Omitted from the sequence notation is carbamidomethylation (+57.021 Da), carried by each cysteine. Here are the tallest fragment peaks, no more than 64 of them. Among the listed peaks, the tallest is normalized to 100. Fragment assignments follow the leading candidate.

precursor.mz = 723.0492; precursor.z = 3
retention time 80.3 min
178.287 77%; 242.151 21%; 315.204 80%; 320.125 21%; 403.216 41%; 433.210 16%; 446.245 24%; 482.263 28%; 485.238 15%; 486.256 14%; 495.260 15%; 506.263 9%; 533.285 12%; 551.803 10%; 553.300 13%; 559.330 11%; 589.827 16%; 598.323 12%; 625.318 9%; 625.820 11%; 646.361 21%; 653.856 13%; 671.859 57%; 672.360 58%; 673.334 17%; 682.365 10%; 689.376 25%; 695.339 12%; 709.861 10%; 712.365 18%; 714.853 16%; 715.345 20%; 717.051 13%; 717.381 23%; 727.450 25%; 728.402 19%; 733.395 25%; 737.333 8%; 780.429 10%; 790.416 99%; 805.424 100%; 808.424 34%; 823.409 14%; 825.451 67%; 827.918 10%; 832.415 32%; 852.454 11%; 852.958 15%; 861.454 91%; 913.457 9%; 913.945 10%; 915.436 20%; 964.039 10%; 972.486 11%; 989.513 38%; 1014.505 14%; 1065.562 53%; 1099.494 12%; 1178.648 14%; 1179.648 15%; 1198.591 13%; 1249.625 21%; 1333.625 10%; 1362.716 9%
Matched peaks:
| m/z | ion |
|---|---|
| 242.151 | b3 |
| 315.204 | y3 |
| 446.245 | y4 |
| 482.263 | internal PE[+14.0157]LQ |
| 485.238 | b5 |
| 486.256 | y10-H2O++ |
| 495.260 | y10++ |
| 551.803 | y11++ |
| 553.300 | internal PE[+14.0157]LQA |
| 559.330 | y5 |
| 598.323 | b6 |
| 646.361 | y6 |
| 671.859 | y13++ |
| 672.360 | y13++ 13C |
| 695.339 | b7-NH3 |
| 712.365 | b7 |
| 717.051 | parent-H2O+++ |
| 717.381 | parent-NH3+++ |
| 728.402 | y14++ |
| 733.395 | y7 |
| 790.416 | y8 |
| 808.424 | b8-NH3 |
| 825.451 | b8 |
| 861.454 | y9 |
| 972.486 | y10-NH3 |
| 989.513 | y10 |
| 1065.562 | b10 |
| 1178.648 | b11 |
| 1179.648 | b11 13C |
Rank 1: AGLNEINLPE[+14.0157]LQAGSSIMPAK (prob. 0.90)
Modifications: methylation on E10 | Elemental formula: C94H159N25O31S | Monoisotopic mass: 2166.1355 Da | Taxon: Escherichia coli | Order not fixed by the main ion series: A1-L3, N4-E5, P9-E10, P19-K21

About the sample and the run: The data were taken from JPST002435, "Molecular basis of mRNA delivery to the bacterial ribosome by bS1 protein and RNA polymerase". The biological source of the sample is Escherichia coli. The sample: fraction: peptide SEC fraction 8. For digestion, trypsin was used. Spectra were recorded on Orbitrap Fusion Lumos using HCD fragmentation.